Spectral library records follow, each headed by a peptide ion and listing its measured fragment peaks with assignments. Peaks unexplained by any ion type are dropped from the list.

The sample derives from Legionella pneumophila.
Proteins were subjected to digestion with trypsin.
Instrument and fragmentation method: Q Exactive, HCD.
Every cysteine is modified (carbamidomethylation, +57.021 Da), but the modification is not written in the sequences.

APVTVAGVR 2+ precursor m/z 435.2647
-----
    141.10|33 <a2>
    143.12|3 <VA-CO internal>
    158.09|1 <y1-NH3>
    169.10|41 <b2>
    169.13|27 <PV-CO internal>
    171.11|2 <VA internal>
    173.13|3 <VT-CO internal>
    175.12|7 <y1>
    183.11|1 <VT-H2O internal>
    197.13|16 <PV internal>
    201.12|2 <VT internal>
    240.17|2 <a3>
    250.16|2 <b3-H2O>
    268.17|7 <b3>
    280.17|4 <PVT-H2O internal>
    298.18|6 <PVT internal>
    314.18|2 <y3-NH3>
    331.21|8 <y3>
    342.21|1 <y7-H2O²⁺>
    351.20|5 <b4-H2O>
    369.21|3 <b4>
    385.22|3 <y4-NH3>
    390.74|8 <y8-H2O²⁺>
    397.24|1 <PVTV internal>
    399.75|15 <y8²⁺>
    402.25|25 <y4>
    440.29|1 <a5>
    450.27|2 <b5-H2O>
    468.28|1 <b5>
    501.32|26 <y5>
    584.35|2 <y6-H2O>
    602.36|100 <y6>
    683.42|3 <y7-H2O>
    701.43|52 <y7>
    798.48|7 <y8>
-----
Posterior probability: 0.99

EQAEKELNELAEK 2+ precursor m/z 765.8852
-----
    101.07|10 <Q immonium>
    102.06|11 <a1>
    129.10|39 <y1-H2O>
    130.09|16 <y1-NH3>
    147.11|36 <y1>
    240.10|27 <b2-H2O>
    258.11|18 <b2>
    258.14|19 <y2-H2O>
    276.16|15 <y2>
    311.13|22 <b3-H2O>
    329.15|10 <b3>
    339.17|5 <ELN-H2O internal>
    347.19|20 <y3>
    357.18|10 <ELN internal>
    428.21|8 <NELA internal>
    440.18|5 <b4-H2O>
    460.28|10 <y4>
    537.30|5 <y9²⁺>
    637.34|10 <y11²⁺>
    692.85|6 <y12-NH3²⁺>
    697.32|6 <b6-H2O>
    703.36|11 <y6>
    756.88|100 <p-H2O²⁺>
    816.45|14 <y7>
    927.48|6 <y8-H2O>
    945.49|24 <y8>
    1073.58|19 <y9>
    1202.63|10 <y10>
    1273.66|16 <y11>
-----
Posterior probability: 0.99

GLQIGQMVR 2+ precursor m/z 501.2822
-----
    101.07|50 <Q immonium>
    143.12|71 <a2>
    158.09|1 <y1-NH3>
    171.11|36 <b2>
    175.12|20 <y1>
    186.09|6 <GQ internal>
    214.15|11 <LQ-CO internal>
    242.15|7 <LQ internal>
    257.16|2 <y2-NH3>
    271.18|3 <a3>
    274.19|7 <y2>
    281.16|2 <b3-H2O>
    287.14|2 <y5-NH3²⁺>
    299.17|39 <b3>
    317.13|3 <GQM internal>
    388.20|3 <y3-NH3>
    405.23|14 <y3>
    412.25|1 <b4>
    416.20|1 <GQMV internal>
    430.21|1 <IGQM internal>
    492.28|2 <p-H2O²⁺>
    516.26|1 <y4-NH3>
    533.29|10 <y4>
    573.28|8 <y5-NH3>
    590.31|100 <y5>
    686.37|2 <y6-NH3>
    703.39|69 <y6>
    814.42|14 <y7-NH3>
    831.45|29 <y7>
-----
Posterior probability: 0.99

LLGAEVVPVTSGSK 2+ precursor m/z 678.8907
-----
    101.07|4 <GA-CO internal>
    102.06|4 <E immonium>
    117.07|3 <SG-CO internal>
    129.07|8 <GA internal>
    129.10|9 <y1-H2O>
    145.06|6 <SG internal>
    147.11|4 <y1>
    171.11|4 <LG internal>
    197.13|6 <VP internal>
    199.18|71 <a2>
    201.09|4 <AE internal>
    201.12|6 <VT internal>
    227.18|27 <b2>
    229.12|3 <EV internal>
    240.10|7 <GAE-H2O internal>
    242.15|8 <LGA internal>
    258.11|19 <GAE internal>
    282.14|4 <AEV-H2O internal>
    284.20|24 <b3>
    300.16|4 <AEV internal>
    327.24|7 <a4>
    355.23|4 <b4>
    357.18|14 <GAEV internal>
    371.19|11 <LGAE internal>
    378.20|7 <y4>
    466.27|3 <b5-H2O>
    479.25|13 <y5>
    484.28|6 <b5>
    555.35|5 <a6>
    583.34|7 <b6>
    657.36|6 <y7-H2O>
    675.37|100 <y7>
    774.44|39 <y8>
    873.50|25 <y9>
    984.54|3 <y10-H2O>
    1002.55|24 <y10>
    1073.58|6 <y11>
    1130.61|51 <y12>
-----
Posterior probability: 0.99

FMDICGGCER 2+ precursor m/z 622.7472
-----
    104.05|6 <M immonium>
    120.08|51 <F immonium>
    133.04|4 <C(cam) immonium>
    175.12|10 <y1>
    251.12|67 <a2>
    279.12|24 <b2>
    369.64|6 <y6²⁺>
    394.14|61 <b3>
    521.21|8 <y4>
    578.23|47 <y5>
    721.24|5 <y6-NH3>
    738.27|100 <y6>
    851.35|35 <y7>
    966.38|94 <y8>
    1097.42|9 <y9>
-----
Posterior probability: 0.99